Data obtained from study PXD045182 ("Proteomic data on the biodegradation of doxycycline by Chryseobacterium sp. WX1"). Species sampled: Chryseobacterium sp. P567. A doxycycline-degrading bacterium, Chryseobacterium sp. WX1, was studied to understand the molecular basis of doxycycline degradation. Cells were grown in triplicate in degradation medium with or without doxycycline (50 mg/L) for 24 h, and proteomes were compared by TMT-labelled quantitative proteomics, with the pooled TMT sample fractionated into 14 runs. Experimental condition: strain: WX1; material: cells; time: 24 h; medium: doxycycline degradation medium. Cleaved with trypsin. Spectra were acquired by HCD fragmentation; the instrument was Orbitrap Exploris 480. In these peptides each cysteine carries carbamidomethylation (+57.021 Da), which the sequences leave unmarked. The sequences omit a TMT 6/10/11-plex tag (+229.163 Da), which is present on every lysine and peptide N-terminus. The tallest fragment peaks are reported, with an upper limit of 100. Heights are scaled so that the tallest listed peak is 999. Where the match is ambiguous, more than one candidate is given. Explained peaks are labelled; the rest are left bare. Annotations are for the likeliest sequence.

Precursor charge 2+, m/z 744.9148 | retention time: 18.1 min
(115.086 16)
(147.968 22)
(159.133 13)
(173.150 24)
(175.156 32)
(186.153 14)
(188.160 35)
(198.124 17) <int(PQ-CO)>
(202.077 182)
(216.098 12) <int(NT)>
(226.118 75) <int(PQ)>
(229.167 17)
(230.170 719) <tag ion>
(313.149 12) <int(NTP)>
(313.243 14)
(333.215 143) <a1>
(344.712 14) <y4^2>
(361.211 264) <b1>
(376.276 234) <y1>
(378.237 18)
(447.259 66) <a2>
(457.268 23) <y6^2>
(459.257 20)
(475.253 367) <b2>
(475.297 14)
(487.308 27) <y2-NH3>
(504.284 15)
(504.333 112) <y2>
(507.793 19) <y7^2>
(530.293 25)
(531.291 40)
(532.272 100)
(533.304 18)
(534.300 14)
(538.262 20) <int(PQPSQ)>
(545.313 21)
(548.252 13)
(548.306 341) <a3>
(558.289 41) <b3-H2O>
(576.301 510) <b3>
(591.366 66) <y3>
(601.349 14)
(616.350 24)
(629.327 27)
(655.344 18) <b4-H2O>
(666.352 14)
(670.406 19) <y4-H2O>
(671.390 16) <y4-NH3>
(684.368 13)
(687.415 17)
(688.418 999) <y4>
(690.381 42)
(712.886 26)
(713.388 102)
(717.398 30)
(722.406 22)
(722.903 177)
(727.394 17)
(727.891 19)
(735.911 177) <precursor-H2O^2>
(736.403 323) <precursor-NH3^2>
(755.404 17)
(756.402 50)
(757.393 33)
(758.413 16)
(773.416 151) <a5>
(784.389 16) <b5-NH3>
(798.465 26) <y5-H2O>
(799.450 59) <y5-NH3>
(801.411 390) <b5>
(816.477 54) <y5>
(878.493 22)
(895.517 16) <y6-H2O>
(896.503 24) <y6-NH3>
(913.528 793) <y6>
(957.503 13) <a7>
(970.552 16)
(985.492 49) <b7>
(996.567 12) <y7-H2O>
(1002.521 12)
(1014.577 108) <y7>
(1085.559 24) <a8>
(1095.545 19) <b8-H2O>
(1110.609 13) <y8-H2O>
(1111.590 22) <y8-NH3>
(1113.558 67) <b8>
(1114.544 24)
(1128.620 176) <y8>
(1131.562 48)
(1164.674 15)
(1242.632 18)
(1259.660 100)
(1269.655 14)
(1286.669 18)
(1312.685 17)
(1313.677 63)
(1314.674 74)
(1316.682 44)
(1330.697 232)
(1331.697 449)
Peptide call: MNTPQPSQK (prob. 0.99)
Mods: only the fixed ones | Elemental formula: C58[13C]8H111N15[15N]2O19S | Precursor mass error: -1.4 ppm | Matched intensity: 73% | Bond coverage: 8 of 8 | Protein: DoxX family protein (EU348_08125, A0A411DLD2) | Residues whose order the peaks leave open: none